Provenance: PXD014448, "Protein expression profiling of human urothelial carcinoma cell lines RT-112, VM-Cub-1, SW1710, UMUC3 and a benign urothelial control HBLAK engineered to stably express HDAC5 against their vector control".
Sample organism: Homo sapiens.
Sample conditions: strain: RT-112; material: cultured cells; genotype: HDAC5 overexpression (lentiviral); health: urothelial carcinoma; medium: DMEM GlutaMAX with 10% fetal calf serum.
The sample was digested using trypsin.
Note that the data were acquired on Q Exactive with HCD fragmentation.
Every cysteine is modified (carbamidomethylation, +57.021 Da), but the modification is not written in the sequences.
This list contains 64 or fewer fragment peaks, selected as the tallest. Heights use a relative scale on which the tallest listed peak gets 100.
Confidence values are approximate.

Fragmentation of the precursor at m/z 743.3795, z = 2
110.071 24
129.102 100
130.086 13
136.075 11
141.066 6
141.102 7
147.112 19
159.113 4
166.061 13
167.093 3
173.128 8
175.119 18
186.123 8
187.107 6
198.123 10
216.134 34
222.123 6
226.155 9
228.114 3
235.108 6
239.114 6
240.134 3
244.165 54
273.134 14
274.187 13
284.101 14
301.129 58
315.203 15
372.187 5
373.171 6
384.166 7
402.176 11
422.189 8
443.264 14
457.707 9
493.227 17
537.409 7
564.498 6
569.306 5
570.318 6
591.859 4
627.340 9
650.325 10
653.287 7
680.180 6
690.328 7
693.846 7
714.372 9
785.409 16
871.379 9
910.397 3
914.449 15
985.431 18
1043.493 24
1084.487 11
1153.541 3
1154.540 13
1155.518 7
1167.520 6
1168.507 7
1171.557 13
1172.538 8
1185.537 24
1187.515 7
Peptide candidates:
- VSKQEEASGGPTAPK, 99%
Modified residues: none
Calculated monoisotopic mass: 1484.7471 Da
Precursor mass error: -1.8 ppm
Share of listed intensity explained: 43%
Bonds covered: 12 of 14
Source protein: Vasodilator-stimulated phosphoprotein (VASP, P50552)
Position in protein: 238-252
Fragment matches: {"y1-18": 129.102, "y1-17": 130.086, "y1": 147.112, "a2": 159.113, "b2": 187.107, "y2-18": 226.155, "y2": 244.165, "b3": 315.203, "b4": 443.264, "y6": 570.318, "y7": 627.340, "y13^2": 650.325, "y14^2": 693.846, "y8": 714.372, "y9": 785.409, "y10": 914.449, "y11": 1043.493, "b12-18": 1153.541, "b12-17": 1154.540, "b12": 1171.557}